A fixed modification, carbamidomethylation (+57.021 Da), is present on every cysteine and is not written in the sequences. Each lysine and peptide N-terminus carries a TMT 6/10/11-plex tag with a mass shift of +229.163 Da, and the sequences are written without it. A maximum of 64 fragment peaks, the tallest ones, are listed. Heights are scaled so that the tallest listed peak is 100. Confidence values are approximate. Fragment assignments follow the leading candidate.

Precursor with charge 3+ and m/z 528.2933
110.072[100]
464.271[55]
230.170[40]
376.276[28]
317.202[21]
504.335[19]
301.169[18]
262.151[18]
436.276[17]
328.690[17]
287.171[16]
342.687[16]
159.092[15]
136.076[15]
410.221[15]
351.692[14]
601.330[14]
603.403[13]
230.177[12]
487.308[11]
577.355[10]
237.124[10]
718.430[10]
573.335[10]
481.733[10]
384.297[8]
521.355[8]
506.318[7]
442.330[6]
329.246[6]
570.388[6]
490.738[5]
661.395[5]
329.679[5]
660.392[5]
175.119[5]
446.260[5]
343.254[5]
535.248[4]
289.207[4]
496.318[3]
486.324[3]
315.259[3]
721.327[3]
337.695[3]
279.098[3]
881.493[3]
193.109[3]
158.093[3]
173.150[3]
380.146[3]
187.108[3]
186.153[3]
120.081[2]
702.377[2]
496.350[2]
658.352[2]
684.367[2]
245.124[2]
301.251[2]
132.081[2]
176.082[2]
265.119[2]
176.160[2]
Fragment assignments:
y1: 376.276
y2: 504.335
y3: 603.403
y4: 718.430
y5: 881.493
b1: 317.202
b2: 464.271
b3: 601.330
b3²⁺: 301.169
b4: 702.377
b4²⁺: 351.692
b6²⁺: 490.738
y2-H2O: 486.324
y2-NH3: 487.308
b2-H2O: 446.260
b4-H2O: 684.367
b4-H2O²⁺: 342.687
b6-H2O²⁺: 481.733
a1: 289.207
a2: 436.276
a3: 573.335
internal TY-CO: 237.124
internal TY: 265.119
internal YD: 279.098
internal TYD: 380.146
immonium H: 110.072
immonium F: 120.081
immonium Y: 136.076
whole tag: 230.170
Call: SFHTYDVQK
P(correct): 0.99
Close rivals: none close
Chemical formula: C67[13C]8H113N15[15N]2O20 | Calculated monoisotopic mass: 1581.8557 Da | Mass error: +1.5 ppm | Intensity explained: 68% | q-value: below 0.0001 | Protein: WD repeat-containing protein 36 (WDR36, Q8NI36) | Position in protein: 49-57 | Observed mass: 1581.858 Da

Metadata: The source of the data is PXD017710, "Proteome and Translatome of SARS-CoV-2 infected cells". The sample derives from Homo sapiens. Sample details: run type: fraction series; material: cells; fraction: 7. Proteins were subjected to digestion with trypsin. The instrument was Q Exactive HF, and the fragmentation method was HCD.